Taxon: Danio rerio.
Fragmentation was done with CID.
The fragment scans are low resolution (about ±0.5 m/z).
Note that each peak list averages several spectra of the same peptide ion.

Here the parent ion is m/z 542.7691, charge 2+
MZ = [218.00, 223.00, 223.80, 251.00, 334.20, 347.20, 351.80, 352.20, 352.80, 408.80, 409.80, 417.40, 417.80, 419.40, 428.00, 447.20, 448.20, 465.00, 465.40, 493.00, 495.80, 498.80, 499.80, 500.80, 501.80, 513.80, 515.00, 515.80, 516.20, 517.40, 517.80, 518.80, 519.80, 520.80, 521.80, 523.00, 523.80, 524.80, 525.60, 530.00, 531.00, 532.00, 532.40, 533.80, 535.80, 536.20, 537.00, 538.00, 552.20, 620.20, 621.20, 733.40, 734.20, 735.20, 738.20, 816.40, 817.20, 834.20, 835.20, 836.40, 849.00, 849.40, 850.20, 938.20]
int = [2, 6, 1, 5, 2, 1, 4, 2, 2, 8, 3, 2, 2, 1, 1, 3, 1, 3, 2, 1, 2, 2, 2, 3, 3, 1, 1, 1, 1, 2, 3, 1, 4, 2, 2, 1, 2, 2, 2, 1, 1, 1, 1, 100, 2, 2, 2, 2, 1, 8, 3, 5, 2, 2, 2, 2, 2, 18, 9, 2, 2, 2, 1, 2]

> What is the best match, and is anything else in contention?
SYTISWEAK [very strong]

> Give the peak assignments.
p-H2O++ = 533.80 | y7 = 834.20 | y7 M+1 = 835.20 | y7-H2O++ = 408.80 | y5 = 620.20 | a2 = 223.00 | y6 = 733.40 | b2 = 251.00 | b4-H2O = 447.20 | b4 = 465.00 | y5 M+1 = 621.20 | b3 = 352.20 | y7-H2O = 816.40

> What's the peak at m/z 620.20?
The ion at m/z 620.20 is y5, corresponding to the last 5 residues (SWEAK), charge 1+.